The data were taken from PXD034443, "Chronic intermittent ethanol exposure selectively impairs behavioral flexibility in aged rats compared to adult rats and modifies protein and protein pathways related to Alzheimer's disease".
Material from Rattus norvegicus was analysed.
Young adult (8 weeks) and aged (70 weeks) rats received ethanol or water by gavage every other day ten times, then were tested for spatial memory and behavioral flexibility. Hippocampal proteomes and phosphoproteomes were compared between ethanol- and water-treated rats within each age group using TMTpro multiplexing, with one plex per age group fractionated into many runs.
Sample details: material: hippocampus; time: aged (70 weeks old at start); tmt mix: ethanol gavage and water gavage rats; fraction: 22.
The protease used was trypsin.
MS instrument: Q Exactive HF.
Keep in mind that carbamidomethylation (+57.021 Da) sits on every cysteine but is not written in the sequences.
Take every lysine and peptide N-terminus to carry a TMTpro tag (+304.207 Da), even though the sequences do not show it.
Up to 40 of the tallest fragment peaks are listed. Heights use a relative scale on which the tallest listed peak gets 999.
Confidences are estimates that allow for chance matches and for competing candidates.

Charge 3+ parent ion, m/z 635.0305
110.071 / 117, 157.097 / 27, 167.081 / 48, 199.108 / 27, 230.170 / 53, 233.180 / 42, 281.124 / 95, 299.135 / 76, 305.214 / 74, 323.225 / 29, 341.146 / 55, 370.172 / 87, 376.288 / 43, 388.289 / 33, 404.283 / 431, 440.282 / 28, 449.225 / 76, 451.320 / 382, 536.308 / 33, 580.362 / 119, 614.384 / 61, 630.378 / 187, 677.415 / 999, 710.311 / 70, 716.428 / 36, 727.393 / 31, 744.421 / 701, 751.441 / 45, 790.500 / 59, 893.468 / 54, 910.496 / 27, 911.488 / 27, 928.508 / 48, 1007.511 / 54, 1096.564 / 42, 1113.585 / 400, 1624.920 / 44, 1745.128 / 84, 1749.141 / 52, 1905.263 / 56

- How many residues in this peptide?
  The peptide is 12 residues long.

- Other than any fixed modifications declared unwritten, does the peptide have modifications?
  The answer is no.

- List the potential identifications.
  - VPENPSNALPEK, probability 0.99

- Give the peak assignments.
  281.124  internal NPS-H2O
299.135  internal NPS
305.214  whole tag
341.146  internal PEN
370.172  internal PSNA
376.288  a1+
404.283  b1+
451.320  y1+
580.362  y2+
630.378  b3+
677.415  y3+
716.428  a4+
727.393  b4-NH3+
744.421  b4+
790.500  y4+
910.496  b6-H2O+
911.488  b6-NH3+
928.508  b6+
1096.564  b8-NH3+
1113.585  b8+

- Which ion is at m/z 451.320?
  m/z 451.320: y1+, the last residue (K), charge 1+.